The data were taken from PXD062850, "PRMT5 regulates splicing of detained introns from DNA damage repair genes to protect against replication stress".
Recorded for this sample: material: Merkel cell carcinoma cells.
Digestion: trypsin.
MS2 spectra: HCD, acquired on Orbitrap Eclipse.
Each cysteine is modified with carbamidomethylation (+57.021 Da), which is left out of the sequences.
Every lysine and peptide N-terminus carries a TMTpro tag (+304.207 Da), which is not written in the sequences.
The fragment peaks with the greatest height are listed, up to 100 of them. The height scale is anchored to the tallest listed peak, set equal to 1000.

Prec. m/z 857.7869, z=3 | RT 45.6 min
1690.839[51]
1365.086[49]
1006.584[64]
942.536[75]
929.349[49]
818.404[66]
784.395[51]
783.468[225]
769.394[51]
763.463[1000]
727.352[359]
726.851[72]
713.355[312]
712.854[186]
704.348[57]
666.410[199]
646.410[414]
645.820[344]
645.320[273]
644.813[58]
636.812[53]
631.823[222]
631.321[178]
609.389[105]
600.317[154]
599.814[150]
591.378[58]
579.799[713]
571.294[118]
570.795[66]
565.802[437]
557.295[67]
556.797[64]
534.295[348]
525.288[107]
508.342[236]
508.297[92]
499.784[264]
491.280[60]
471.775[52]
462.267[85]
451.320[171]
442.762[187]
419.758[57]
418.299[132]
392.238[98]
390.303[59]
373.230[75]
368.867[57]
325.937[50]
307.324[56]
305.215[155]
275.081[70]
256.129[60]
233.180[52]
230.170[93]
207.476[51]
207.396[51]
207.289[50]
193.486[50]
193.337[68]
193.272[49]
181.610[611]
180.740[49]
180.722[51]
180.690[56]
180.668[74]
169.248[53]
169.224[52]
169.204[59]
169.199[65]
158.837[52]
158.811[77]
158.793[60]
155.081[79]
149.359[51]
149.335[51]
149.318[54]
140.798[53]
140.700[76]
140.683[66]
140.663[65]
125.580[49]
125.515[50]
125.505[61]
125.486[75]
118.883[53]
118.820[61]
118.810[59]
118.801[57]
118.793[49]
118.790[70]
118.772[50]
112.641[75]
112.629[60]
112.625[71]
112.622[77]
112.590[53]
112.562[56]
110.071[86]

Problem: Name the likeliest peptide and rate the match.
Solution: {"LLDHTGGCMYISGVPGTGK": 0.99}

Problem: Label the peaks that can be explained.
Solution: 763.463 = y5, 579.799 = b8++, 646.410 = b3, 645.820 = b9++ 13C, 645.320 = b9++, 499.784 = b7++, 508.342 = y2, 783.468 = b4, 666.410 = y4, 442.762 = b5++, 451.320 = y1, 305.215 = cleaved tag, 418.299 = b1, 609.389 = y3, 392.238 = b4++, 110.071 = imm H, 462.267 = b6-H2O++, 373.230 = y5-H2O++, 726.851 = b10++, 275.081 = internal GGC, 570.795 = b8-H2O++, 1006.584 = y8, 256.129 = internal PGT, 390.303 = a1, 591.378 = y3-H2O

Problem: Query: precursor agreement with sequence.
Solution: -3.6 ppm, based on a calculated m/z of 857.7900.

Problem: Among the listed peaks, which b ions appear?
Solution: b1, b3, b4, b5, b7, b8, b9 and b10.

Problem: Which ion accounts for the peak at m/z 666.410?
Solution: m/z 666.410 is assigned as y4, that is, the last 4 residues (GTGK), charge 1+.